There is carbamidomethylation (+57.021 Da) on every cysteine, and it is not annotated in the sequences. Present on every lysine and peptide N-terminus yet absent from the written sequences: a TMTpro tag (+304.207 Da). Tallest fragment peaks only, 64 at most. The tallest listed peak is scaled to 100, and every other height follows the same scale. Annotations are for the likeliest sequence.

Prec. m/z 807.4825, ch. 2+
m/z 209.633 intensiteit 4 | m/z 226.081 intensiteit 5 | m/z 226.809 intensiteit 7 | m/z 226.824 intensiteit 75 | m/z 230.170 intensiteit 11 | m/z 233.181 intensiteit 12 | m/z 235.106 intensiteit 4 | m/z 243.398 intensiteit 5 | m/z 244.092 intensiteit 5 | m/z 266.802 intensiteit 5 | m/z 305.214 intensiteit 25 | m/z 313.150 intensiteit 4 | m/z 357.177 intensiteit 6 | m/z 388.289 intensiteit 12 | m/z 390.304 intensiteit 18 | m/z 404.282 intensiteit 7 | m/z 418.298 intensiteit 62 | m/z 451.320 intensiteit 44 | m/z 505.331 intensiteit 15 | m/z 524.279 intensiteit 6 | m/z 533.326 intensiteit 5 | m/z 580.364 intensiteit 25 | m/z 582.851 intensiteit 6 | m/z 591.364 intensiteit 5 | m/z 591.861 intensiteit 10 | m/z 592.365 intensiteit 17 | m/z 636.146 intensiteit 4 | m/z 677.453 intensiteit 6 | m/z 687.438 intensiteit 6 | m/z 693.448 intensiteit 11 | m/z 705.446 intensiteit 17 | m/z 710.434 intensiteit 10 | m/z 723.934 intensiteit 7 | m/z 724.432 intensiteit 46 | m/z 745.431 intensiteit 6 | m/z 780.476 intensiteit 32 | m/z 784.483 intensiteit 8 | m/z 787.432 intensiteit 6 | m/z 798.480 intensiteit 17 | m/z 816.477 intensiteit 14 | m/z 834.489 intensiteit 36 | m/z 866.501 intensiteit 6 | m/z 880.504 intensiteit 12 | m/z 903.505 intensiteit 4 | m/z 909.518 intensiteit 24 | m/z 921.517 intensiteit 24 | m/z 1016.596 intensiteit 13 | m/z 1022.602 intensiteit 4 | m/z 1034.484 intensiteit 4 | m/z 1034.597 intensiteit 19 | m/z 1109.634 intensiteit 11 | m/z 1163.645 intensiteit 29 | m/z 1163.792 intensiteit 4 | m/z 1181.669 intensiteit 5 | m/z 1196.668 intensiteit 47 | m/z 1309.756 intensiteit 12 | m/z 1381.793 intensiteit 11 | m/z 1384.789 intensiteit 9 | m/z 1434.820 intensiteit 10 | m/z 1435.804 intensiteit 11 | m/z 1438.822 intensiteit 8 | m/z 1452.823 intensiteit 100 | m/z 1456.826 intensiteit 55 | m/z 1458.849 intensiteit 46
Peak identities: 451.320 y1; 580.364 y2; 693.448 y3; 780.476 y4; 909.518 y5; 1022.602 y6; 1109.634 y7; 1196.668 y8; 418.298 b1; 505.331 b2; 592.365 b3; 705.446 b4; 834.489 b5; 921.517 b6; 1034.597 b7; 1163.645 b8; 687.438 b4-H2O; 816.477 b5-H2O; 903.505 b6-H2O; 1016.596 b7-H2O; 390.304 a1; 677.453 a4; 798.480 precursor-H2O++; 305.214 tag ion
Best hit: ISSLESLEK
Certainty: high, 99%
Other contenders: n/a
Modifications: only the fixed ones; Monoisotopic mass: 1612.9533 Da; Precursor mass error: -1.8 ppm; Bond coverage: 8 of 8; Residues the ladder does not order: none

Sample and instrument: Peptides were produced with trypsin as the protease. MS/MS acquired on Orbitrap Fusion Lumos.